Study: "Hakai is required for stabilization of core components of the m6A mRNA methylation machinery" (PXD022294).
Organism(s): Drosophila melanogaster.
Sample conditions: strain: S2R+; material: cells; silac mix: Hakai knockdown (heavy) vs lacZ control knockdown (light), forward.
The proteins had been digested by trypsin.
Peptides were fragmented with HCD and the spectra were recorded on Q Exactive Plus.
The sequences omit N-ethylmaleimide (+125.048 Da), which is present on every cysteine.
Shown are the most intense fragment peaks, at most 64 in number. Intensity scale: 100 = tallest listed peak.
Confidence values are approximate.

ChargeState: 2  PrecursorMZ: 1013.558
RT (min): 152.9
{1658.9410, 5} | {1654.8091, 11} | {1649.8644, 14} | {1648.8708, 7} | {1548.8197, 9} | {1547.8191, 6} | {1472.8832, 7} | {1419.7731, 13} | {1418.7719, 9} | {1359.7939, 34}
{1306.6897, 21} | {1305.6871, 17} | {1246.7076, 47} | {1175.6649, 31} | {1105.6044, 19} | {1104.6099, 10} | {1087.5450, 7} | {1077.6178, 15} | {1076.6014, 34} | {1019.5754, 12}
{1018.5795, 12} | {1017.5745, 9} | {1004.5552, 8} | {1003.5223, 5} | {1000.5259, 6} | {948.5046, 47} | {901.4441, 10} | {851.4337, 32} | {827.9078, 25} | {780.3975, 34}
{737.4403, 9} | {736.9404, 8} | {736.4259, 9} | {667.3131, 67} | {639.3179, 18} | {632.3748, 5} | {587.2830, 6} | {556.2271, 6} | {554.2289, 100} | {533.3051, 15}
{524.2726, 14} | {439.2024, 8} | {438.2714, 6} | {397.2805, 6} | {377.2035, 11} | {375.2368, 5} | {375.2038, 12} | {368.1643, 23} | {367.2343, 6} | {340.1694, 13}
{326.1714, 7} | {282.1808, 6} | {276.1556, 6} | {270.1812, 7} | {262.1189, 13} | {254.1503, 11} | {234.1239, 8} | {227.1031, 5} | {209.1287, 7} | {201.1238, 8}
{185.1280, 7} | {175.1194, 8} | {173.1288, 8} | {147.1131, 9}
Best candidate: [+26.0157]-ICADIIAVKPDLVFTEK 90%
PTMs: an acetaldehyde adduct on the N-terminus
Cleavages seen: 13 of 16
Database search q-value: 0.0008
Protein: T-complex protein 1 subunit gamma (CCT3, P48605)
Position in protein: 280-296
Taxon: Drosophila melanogaster
Neutral mass: 2025.101 Da
Peak assignments: 147.1131 y1 +K; 276.1556 y2 +E; 377.2035 y3 +T; 524.2726 y4 +F; 736.4259 y6 +LV; 948.5046 y8 +PD; 1076.6014 y9 +K; 1246.7076 y11 +AV; 1359.7939 y12 +I; 1472.8832 y13 +I; 736.9404 y13++; 1658.9410 y15 +AD; 368.1643 b2 +[+26.0157]-IC; 439.2024 b3 +A; 554.2289 b4 +D; 667.3131 b5 +I; 780.3975 b6 +I; 851.4337 b7 +A; 340.1694 a2; 639.3179 a5; 1004.5552 prec-H2O++; 185.1280 int. IA; 326.1714 int. PDL; 397.2805 int. IIAV; 737.4403 y13++ isotope